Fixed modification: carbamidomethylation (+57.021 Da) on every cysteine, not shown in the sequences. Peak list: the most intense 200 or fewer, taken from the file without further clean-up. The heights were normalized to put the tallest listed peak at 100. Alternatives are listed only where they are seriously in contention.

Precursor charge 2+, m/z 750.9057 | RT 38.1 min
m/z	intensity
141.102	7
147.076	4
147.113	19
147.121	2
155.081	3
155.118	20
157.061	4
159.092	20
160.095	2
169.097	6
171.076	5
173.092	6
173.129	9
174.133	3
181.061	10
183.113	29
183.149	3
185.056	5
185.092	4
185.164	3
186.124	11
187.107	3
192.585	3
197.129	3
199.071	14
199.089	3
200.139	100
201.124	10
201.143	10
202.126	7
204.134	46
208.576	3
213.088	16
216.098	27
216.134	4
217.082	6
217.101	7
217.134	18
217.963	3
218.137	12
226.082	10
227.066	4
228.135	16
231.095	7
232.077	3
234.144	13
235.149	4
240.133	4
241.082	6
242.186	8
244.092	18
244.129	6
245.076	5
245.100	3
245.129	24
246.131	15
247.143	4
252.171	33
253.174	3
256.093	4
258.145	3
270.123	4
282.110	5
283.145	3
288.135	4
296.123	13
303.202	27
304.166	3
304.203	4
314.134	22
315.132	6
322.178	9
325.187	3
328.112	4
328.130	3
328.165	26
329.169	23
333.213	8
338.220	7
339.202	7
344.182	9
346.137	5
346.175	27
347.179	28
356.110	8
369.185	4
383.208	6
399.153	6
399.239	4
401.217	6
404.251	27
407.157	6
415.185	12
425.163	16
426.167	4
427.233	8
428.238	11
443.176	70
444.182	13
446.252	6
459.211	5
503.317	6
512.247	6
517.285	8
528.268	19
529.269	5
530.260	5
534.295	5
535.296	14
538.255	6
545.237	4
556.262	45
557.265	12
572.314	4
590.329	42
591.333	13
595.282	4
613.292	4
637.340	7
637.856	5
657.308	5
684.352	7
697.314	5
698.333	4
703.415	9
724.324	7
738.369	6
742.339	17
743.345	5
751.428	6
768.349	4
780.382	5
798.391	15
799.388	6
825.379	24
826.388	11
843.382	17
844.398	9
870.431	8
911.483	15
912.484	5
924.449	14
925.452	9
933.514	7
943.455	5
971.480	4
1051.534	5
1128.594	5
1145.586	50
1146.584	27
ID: NLKPDTEIWTVGK (confidence 99%)
Mods: none | Formula: C68H109N17O21 | Error: -1.0 ppm | Explained intensity: 43% | Bond coverage: 8 of 12 | Protein match: Glutathione-dependent formaldehyde-activating enzyme (MMYC01_208086, A0A175VZ96) | Residues whose order the peaks leave open: N1-L2, P4-E7
What each peak is:
y1	147.11
y2	204.13
y3	303.20
y4	404.25
y5	590.33
y6	703.42
y10	1145.59
y11 2+	637.34
b2	228.14
b8	911.48
y2-H2O	186.12
y2-NH3	187.11
y5-H2O	572.31
b3-H2O	338.22
b3-NH3	339.20
b7-H2O	780.38
a2	200.14
int(TVG-H2O)	240.13
int(TVG)	258.15
int(PDT-H2O)	296.12
int(PDT)	314.13
int(TEI)	344.18
int(IWT-H2O)	383.21
int(IWT)	401.22
int(PDTE)	443.18
int(DTEI)	459.21
int(TEIW)	530.26
int(PDTEI)	556.26
int(PDTEIW)	742.34
immonium W	159.09
immonium W isotope	160.10
a2 isotope	201.14
y3 isotope	304.20
int(PDTE) isotope	444.18
int(PDTEI) isotope	557.27
y5 isotope	591.33
int(PDTEIW) isotope	743.35
b8 isotope	912.48
y10 isotope	1146.58

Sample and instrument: Sample: Madurella mycetomatis. Sample conditions: strain: MM55; material: mycelia; treatment: iron limitation; time: 7 days; medium: iron-deplete yeast nitrogen base with glucose and glutamine, pH 6.5; extract: SDS lysate, FASP tryptic digest. Digested with trypsin. Instrument: Q Exactive, HCD.